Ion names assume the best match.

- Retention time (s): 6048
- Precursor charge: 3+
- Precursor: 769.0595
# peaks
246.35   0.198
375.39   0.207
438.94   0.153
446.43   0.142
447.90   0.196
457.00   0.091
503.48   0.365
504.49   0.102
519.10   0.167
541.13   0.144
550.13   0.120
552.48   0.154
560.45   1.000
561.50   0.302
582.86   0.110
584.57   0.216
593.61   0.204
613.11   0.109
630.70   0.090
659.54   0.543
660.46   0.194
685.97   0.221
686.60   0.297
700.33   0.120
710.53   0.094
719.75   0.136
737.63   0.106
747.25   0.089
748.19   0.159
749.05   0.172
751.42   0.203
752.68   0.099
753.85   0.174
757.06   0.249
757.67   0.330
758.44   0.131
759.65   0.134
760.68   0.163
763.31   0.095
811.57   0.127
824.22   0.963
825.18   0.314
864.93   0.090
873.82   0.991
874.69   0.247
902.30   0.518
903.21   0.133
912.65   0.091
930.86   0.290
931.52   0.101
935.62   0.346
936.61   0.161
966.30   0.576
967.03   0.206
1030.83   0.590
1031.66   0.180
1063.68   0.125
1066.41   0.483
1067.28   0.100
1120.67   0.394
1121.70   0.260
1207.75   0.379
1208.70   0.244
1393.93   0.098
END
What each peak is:
ion	m/z
b7²⁺	457.00
b8²⁺	550.13
b3	552.48
b9²⁺	593.61
b10-H2O²⁺	613.11
b11²⁺	685.97
b5	710.53
y14²⁺	748.19
p-H2O³⁺	763.31
b6	811.57
b15²⁺	873.82
b7	912.65
y9	935.62
y9 M+1	936.61
y10	1063.68
y11	1120.67
y11 M+1	1121.70
y12	1207.75
y12 M+1	1208.70
y13	1393.93
Rank 1: (tmt)-NAHSATTWSGQYVGGAEARI
P(correct): 0.75
Alternative assignments: something unlisted (confidence 0.25)

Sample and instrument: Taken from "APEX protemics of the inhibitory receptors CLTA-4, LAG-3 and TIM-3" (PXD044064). organism=Mus musculus. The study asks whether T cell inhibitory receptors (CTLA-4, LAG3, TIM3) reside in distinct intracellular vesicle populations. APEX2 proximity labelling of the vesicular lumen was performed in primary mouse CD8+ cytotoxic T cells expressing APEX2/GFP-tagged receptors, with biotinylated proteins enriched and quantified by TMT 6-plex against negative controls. Sample conditions: strain: CL4 TCR transgenic BALB/c; material: CD8+ cytotoxic T cells; medium: IL-2 medium; extract: streptavidin pull-down of APEX2 biotinylated proteins. Cleavage enzyme: trypsin. Setup: Orbitrap Fusion, CID. The fragment scans are low resolution (about ±0.5 m/z).